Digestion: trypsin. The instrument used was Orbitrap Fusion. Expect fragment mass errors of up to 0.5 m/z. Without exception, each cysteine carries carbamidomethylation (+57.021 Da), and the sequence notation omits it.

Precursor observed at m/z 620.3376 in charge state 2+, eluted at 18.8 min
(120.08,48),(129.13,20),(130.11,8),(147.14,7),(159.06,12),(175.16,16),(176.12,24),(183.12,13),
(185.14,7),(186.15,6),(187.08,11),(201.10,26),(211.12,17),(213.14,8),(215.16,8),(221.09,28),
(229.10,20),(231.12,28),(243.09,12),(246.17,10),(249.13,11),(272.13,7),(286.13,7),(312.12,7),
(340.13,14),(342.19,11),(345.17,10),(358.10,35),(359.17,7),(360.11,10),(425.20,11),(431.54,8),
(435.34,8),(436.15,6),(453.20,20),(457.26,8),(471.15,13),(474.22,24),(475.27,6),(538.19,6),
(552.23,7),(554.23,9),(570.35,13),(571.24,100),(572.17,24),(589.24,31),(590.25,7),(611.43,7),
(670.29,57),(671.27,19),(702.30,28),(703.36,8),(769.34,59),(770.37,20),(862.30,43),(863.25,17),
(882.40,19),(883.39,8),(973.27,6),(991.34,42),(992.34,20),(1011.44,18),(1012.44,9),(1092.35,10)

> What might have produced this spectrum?
EVEIVVPANNR (high, 99%)

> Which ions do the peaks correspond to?
y_1 at 175.16, y_4 at 474.22, y_5 at 571.24, y_5²⁺ at 286.13, y_6 at 670.29, y_7 at 769.34, y_8 at 882.40, y_9 at 1011.44, b_2 at 229.10, b_3 at 358.10, b_4 at 471.15, b_5 at 570.35, y_2-NH3 at 272.13, y_5-NH3 at 554.23, b_2-H2O at 211.12, b_3-H2O at 340.13, b_4-H2O at 453.20, b_5-H2O at 552.23, a_2 at 201.10, p-H2O²⁺ at 611.43, b_3 M+1 at 359.17, y_4 M+1 at 475.27, y_5 M+1 at 572.17, y_6 M+1 at 671.27, y_7 M+1 at 770.37, y_8 M+1 at 883.39, y_9 M+1 at 1012.44

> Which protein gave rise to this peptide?
LD24355p (Dmel\CG3163, Q9W1C8, Drosophila melanogaster), residues 197 to 207.